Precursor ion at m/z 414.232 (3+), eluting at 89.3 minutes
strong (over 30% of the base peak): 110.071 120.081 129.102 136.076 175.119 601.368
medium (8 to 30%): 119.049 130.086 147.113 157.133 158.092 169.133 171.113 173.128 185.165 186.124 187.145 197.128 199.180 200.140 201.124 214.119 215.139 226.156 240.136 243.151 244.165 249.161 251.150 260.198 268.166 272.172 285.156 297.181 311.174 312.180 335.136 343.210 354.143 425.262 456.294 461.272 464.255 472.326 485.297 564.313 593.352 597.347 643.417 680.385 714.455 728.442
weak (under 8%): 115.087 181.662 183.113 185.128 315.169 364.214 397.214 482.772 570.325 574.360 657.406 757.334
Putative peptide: LYGNLSHLAPR - 99%
Modified residues: none
Molecular formula: C56H89N17O15
Bond coverage: 7 of 10
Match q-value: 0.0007
Protein: tRNA-2-methylthio-N(6)-dimethylallyladenosine synthase (miaB, P9WK05)
Residues: 113-123
Organism: Mycobacterium tuberculosis
Identified fragments:
- 110.071: Imm-H
- 136.076: Imm-Y
- 158.092: y(1)-17
- 175.119: y(1)
- 249.161: a(2)
- 272.172: y(2)
- 285.156: internal GNL
- 297.181: y(5)^2
- 315.169: internal NLS
- 335.136: internal YGN
- 343.210: y(3)
- 456.294: y(4)
- 482.772: y(9)^2
- 593.352: y(5)
- 680.385: y(6)

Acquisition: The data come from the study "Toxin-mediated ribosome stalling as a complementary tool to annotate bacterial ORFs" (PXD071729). Source organism: Mycobacterium tuberculosis H37Rv. The proteins had been digested by trypsin. The peptides were measured on Orbitrap Eclipse.